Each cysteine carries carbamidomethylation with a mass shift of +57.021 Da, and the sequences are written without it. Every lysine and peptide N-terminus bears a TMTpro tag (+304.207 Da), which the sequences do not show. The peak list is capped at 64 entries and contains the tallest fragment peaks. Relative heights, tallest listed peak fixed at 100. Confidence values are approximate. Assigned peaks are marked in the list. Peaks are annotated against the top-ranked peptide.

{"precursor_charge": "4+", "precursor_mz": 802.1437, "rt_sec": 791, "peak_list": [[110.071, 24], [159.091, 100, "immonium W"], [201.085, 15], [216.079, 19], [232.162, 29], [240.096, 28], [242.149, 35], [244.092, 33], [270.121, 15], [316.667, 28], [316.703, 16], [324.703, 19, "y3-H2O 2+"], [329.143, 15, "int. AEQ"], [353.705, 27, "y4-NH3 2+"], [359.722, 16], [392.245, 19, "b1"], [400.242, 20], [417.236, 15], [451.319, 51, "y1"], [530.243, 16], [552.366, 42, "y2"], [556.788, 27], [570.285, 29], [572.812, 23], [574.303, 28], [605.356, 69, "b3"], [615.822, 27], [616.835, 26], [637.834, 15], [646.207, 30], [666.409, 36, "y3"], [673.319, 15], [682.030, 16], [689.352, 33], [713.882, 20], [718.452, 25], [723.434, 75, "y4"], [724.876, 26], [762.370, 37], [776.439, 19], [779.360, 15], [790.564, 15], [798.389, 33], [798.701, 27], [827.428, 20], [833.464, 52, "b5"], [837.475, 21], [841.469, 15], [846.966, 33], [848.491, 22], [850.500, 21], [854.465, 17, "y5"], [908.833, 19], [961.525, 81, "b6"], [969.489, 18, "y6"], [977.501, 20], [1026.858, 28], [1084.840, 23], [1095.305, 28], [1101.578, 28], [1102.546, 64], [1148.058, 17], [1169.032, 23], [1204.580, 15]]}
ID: SVNLDQWTAEQIQCMQDMGNTK (99%)
Chemical formula: C122[13C]14H219N33[15N]4O45S3 | Theoretical neutral mass: 3204.5499 Da | Precursor error: -1.3 ppm | Source protein: Stromal membrane-associated protein 1 (SMAP1, Q8IYB5) | Location: 72-93 | Measured neutral mass: 3204.546 Da

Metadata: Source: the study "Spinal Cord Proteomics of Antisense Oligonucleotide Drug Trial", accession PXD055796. The material is from Homo sapiens. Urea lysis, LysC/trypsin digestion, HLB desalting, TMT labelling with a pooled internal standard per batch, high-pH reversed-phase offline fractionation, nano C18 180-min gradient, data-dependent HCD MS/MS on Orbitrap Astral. The sample: run type: fraction series; material: spinal cord tissue; extract: high-pH reversed-phase peptide fraction; fraction: 86. Proteins were subjected to digestion with trypsin. MS2 spectra: HCD, acquired on Orbitrap Astral.